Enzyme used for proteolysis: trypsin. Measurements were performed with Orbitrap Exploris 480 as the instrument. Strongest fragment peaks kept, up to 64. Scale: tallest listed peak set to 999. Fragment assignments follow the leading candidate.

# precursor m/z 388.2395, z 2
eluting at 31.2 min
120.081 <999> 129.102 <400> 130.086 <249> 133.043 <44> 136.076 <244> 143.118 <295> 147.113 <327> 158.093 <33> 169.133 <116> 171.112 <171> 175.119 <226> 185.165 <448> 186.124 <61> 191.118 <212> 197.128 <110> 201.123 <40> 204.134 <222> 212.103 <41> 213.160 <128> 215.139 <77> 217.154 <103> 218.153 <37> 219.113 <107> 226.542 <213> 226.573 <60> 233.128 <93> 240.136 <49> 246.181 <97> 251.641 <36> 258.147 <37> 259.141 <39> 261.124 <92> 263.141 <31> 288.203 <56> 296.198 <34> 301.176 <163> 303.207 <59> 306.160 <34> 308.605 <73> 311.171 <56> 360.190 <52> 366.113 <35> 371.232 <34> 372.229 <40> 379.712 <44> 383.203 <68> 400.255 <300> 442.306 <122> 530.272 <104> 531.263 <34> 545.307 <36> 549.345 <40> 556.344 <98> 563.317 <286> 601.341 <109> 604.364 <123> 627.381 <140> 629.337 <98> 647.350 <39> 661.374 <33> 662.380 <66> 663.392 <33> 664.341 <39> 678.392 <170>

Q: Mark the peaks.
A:
147.11 y1
204.13 y2
400.26 y4
563.32 y5
662.38 y6
213.16 b2
129.10 y1-H2O
130.09 y1-NH3
186.12 y2-H2O
185.17 a2
360.19 internal VYP
136.08 Y immonium

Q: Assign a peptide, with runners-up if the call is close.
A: IVYPVGK
Confidence: confident
Runners-up: -

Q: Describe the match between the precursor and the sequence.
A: The computed m/z is 388.2393; the error is therefore +0.6 ppm.

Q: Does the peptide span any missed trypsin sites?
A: Missed cleavages: none.

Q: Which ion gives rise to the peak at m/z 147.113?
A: Peak at m/z 147.113, assigned y1: the last residue (K), charge 1+.